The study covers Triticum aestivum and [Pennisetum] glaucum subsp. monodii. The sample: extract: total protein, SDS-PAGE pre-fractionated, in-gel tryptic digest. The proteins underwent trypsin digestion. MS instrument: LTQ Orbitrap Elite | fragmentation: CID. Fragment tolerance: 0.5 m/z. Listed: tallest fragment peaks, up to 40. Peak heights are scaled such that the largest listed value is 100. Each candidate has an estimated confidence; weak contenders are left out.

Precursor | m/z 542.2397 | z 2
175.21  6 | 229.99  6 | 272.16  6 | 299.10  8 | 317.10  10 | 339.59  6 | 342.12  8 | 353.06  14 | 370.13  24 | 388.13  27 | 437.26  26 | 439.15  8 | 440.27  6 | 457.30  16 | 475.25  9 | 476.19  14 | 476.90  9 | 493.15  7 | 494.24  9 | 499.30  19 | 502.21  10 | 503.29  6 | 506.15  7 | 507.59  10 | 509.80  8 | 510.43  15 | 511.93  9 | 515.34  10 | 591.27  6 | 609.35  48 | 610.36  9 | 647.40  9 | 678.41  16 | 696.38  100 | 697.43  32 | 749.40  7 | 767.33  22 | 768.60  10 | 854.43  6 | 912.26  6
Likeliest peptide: GGDSASATFDR [confident, 99%]
Mods: none | Precursor error: +1.8 ppm | Share of listed intensity explained: 68% | Cleavages seen: 6 of 10
Explained peaks: {"y6": 696.38, "y5": 609.35, "y6 M+1": 697.43, "b5": 388.13, "y3": 437.26, "b5-H2O": 370.13, "y7": 767.33, "y6-H2O": 678.41, "b6-H2O": 457.30, "b4": 317.10, "y5 M+1": 610.36, "b6": 475.25, "b8": 647.40, "b4-H2O": 299.10, "y7-H2O": 749.40, "y8": 854.43, "y5-H2O": 591.27, "y1": 175.21, "b3": 229.99, "y2-H2O": 272.16}